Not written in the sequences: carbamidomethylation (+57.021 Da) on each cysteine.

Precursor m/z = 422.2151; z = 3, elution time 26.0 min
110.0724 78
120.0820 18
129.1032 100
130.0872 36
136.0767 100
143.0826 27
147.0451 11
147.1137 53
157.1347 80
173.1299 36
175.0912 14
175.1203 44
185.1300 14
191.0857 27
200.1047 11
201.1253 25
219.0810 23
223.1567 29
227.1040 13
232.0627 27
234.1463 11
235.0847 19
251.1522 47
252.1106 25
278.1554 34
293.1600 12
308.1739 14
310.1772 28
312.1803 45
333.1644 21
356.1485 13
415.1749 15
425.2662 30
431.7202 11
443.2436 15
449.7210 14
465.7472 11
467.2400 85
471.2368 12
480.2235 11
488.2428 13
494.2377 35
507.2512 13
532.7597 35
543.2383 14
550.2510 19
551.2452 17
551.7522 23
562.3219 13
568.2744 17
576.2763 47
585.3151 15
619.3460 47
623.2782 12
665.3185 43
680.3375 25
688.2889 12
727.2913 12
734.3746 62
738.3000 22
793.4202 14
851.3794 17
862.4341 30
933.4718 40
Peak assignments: {"y8++": 467.2400, "imm H": 110.0724, "y6": 734.3746, "y10++": 576.2763, "y5": 619.3460, "y2": 312.1803, "y1": 175.1203, "y8": 933.4718, "a2": 173.1299, "y9++": 532.7597, "y7": 862.4341, "y3": 425.2662, "y5++": 310.1772, "b2": 201.1253, "int. GHI": 308.1739, "y4": 562.3219, "y7++": 431.7202}
Proposed sequence: LSMAQDGHIHR (0.99)
Modified residues: none; Chemical formula: C52H85N19O16S; Precursor mass error: +7.3 ppm; Bonds covered: 10 of 10; From protein: Obscurin-like protein 1 (OBSL1, O75147); Location: 1496-1506; Precursor neutral mass: 1263.623 Da

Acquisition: Sample species: Homo sapiens. Cleavage enzyme: trypsin. MS2 fragmentation method: HCD.